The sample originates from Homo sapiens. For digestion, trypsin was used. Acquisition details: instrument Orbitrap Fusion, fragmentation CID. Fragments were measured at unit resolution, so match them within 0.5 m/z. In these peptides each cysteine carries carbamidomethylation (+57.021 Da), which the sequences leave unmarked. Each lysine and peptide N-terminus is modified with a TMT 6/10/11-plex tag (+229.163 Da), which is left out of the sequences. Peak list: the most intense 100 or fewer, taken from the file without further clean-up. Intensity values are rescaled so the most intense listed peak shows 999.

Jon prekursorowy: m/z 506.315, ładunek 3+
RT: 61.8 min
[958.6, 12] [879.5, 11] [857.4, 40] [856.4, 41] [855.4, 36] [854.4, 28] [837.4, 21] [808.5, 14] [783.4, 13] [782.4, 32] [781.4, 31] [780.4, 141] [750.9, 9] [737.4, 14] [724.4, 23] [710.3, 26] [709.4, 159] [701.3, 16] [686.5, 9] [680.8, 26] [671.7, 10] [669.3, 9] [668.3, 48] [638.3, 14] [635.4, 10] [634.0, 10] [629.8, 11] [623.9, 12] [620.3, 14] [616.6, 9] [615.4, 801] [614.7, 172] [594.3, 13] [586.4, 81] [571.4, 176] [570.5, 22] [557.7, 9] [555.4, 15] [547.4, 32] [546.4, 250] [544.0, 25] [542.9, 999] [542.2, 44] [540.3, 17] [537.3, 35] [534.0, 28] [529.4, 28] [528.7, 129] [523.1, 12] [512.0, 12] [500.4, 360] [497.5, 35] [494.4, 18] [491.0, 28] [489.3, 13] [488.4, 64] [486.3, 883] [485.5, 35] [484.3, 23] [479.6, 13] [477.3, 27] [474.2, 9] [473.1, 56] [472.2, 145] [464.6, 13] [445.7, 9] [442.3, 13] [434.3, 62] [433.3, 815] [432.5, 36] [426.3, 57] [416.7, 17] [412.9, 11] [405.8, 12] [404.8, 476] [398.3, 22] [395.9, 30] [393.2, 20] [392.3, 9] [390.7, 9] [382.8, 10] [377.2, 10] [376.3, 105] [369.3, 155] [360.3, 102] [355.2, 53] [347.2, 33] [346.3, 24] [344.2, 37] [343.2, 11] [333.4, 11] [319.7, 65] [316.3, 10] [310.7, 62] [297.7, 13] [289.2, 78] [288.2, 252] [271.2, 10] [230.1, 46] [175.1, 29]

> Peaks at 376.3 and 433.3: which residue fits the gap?
With a residue mass of 57.0, glycine (G) matches the gap of 57.0.

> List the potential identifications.
VAHTVAYLGK (confidence 99%)

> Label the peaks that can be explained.
b8^2+: 542.9
b7^2+: 486.3
y2: 433.3
b6^2+: 404.8
precursor-H2O^3+: 500.4
y3: 546.4
b9^2+: 571.4
y4: 709.4
b5^2+: 369.3
y5: 780.4
y1: 376.3
b5-H2O^2+: 360.3
y2 isotope: 434.3
y4^2+: 355.2
b3: 537.3
y3 isotope: 547.4
y5 isotope: 781.4
y7^2+: 491.0
y3-NH3: 529.4
y4 isotope: 710.3
y1 isotope: 377.2

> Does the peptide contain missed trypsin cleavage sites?
No site was missed.

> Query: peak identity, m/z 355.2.
The ion observed at m/z 355.2 is y4^2+. It represents the last 4 residues (YLGK), charge 2+.

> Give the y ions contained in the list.
y1, y2, y3, y4, y5 and y7.